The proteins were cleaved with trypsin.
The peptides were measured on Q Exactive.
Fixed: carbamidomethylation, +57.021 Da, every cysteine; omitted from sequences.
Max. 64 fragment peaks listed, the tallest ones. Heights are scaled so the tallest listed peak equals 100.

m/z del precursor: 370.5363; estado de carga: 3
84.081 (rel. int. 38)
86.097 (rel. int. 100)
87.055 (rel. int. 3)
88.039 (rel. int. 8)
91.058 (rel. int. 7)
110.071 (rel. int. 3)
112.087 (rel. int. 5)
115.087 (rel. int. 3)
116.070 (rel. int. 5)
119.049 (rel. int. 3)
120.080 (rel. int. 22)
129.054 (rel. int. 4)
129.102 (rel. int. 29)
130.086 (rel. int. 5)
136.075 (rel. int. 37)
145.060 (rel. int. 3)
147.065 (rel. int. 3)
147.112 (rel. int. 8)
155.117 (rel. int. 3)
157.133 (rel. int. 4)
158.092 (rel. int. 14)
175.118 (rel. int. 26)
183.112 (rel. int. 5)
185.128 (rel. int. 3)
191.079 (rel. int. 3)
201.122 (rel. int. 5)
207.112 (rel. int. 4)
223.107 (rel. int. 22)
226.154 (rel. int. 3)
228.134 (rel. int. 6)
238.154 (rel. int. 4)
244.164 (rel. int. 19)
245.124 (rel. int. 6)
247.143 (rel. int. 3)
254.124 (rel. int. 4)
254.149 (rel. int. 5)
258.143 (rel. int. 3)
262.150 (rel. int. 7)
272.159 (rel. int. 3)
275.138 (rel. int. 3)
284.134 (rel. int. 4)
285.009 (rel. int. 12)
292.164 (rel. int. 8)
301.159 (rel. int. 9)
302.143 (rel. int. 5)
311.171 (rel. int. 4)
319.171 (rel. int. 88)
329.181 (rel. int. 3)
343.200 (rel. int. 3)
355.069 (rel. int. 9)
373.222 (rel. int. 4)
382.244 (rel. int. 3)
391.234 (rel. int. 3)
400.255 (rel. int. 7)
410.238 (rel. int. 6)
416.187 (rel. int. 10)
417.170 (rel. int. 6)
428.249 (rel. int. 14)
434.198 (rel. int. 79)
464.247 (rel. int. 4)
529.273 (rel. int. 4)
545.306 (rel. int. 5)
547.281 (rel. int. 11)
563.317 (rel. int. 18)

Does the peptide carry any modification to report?
None to report.

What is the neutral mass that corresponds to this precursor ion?
It is 1108.587 Da, since (m/z − 1.00728) × 3 gives that value.

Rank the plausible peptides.
- YKVTALDGSR (0.98)

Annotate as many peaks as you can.
175.118 y1, 262.150 y2, 319.171 y3, 434.198 y4, 547.281 y5, 292.164 b2, 391.234 b3, 563.317 b5, 158.092 y1-NH3, 245.124 y2-NH3, 301.159 y3-H2O, 302.143 y3-NH3, 416.187 y4-H2O, 417.170 y4-NH3, 529.273 y5-H2O, 275.138 b2-NH3, 373.222 b3-H2O, 545.306 b5-H2O, 145.060 internal GS, 157.133 internal AL-CO, 183.112 internal VT-H2O, 185.128 internal AL, 201.122 internal VT, 254.149 internal VTA-H2O, 272.159 internal VTA, 400.255 internal KVTA, 84.081 imm K-NH3, 86.097 imm L/I, 88.039 imm D, 112.087 imm R-NH3, 136.075 imm Y

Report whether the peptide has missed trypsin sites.
1 found, after K2.

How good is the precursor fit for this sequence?
Compared with the calculated m/z (370.5365), the error amounts to -0.5 ppm.

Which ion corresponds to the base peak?
At m/z 86.097: imm L/I, corresponding to the immonium ion of leucine or isoleucine.

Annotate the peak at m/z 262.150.
Ion y2 is the peak at m/z 262.150: the last 2 residues (SR), charge 1+.